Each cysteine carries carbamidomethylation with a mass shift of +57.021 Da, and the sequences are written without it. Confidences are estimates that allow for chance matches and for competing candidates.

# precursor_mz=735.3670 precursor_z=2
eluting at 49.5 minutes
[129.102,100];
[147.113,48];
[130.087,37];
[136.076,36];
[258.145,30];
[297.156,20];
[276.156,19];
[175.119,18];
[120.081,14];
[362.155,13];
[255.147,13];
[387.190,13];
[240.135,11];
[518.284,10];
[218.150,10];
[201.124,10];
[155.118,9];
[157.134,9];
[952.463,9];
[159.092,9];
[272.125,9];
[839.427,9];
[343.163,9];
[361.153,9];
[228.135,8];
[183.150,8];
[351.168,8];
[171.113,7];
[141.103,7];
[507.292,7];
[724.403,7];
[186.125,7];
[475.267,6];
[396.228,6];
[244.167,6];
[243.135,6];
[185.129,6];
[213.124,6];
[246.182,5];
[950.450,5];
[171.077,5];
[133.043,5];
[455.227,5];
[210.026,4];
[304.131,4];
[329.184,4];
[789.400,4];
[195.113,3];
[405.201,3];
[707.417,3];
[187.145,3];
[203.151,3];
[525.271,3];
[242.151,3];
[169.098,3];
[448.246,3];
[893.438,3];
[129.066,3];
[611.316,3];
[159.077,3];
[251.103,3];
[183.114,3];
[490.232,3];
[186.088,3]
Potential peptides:
1. KGW(+31.99)VQASYLEEK, 85%
Formula: C66H100N16O22 | Calculated mass: 1468.7198 Da | Error: -0.2 ppm | Matched intensity: 53% | Bonds covered: 7 of 11 | Protein match: Lipoprotein (TDE_2390, Q73JM7) | Organism: Treponema denticola | Neutral mass: 1468.719 Da | Residues the ladder does not order: K1-G2, W3-Q5, A6-S7
Peak annotations:
147.113  y1+
276.156  y2+
405.201  y3+
518.284  y4+
839.427  y7+
186.125  b2+
789.400  b7+
952.463  b8+
129.102  y1-H2O+
130.087  y1-NH3+
258.145  y2-H2O+
387.190  y3-H2O+
950.450  y8-NH3+
525.271  y9-NH3++
169.098  b2-NH3+
343.163  b6-NH3++
136.076  imm(Y)
159.092  imm(W)

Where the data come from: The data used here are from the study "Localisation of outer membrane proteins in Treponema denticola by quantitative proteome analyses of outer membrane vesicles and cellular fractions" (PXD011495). Derived from Treponema denticola ATCC 35405. Sample details: strain: ATCC 35405. Enzyme: trypsin. Setup: Q Exactive, HCD.